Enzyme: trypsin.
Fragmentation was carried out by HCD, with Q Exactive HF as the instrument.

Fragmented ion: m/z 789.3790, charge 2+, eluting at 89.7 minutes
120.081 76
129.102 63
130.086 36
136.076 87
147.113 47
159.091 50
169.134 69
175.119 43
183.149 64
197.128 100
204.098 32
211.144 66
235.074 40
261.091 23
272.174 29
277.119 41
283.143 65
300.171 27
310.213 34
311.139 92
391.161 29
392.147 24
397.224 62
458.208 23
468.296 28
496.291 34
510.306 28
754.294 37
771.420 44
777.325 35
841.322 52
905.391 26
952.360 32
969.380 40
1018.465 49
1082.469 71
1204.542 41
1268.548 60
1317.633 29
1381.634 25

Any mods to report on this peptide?
Yes, namely oxidation on M11.

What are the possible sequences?
VPLWLQSSEDM[Oxidation]EK
Probability: 0.99

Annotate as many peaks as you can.
129.102 -> y1-H2O, 130.086 -> y1-NH3, 147.113 -> y1, 159.091 -> Imm-W, 169.134 -> a2, 197.128 -> b2, 310.213 -> b3, 397.224 -> int. PLW, 468.296 -> a4, 496.291 -> b4, 510.306 -> int. PLWL, 754.294 -> y6, 777.325 -> y7-CH4SO, 841.322 -> y7, 905.391 -> y8-CH4SO, 952.360 -> y8-NH3, 969.380 -> y8, 1018.465 -> y9-CH4SO, 1082.469 -> y9, 1204.542 -> y10-CH4SO, 1268.548 -> y10, 1317.633 -> y11-CH4SO, 1381.634 -> y11

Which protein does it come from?
Oxysterol-binding protein-related protein 3 (OSBPL3, Q9H4L5), residues 209 to 221.

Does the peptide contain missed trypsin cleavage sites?
Zero missed sites.

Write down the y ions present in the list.
y1, y6, y7, y8, y9, y10 and y11.